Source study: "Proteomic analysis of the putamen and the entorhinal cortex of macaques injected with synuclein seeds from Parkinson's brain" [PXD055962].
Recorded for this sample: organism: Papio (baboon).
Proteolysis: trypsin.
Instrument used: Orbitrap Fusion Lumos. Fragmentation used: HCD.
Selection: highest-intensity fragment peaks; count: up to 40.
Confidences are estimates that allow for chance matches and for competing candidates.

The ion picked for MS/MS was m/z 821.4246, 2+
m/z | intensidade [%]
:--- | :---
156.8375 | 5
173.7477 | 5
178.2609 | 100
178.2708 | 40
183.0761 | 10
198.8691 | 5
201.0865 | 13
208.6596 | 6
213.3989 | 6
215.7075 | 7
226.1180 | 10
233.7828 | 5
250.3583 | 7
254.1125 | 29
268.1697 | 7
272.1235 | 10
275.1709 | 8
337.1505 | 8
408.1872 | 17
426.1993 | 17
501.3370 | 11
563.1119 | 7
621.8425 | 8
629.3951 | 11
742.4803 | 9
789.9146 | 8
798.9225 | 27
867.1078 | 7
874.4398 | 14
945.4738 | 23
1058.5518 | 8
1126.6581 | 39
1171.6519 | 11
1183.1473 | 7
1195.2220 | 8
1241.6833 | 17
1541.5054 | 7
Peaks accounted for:
y9: 1126.6581
b3-H2O: 254.1125
y10: 1241.6833
b2: 201.0865
y4: 501.3370
y5: 629.3951
b2-H2O: 183.0761
b3: 272.1235
y6: 742.4803
y2: 275.1709
Call: (ac)-GTAEDPTWLQLLQK, 0.99
Mods: acetylation on the N-terminus
Elemental formula: C74H116N18O24
Bond coverage: 8 of 13
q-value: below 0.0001
Protein: G protein regulated inducer of neurite outgrowth 1 (GPRIN1, A0A096NAL5)
Position in protein: 2-15
Measured neutral mass: 1640.835 Da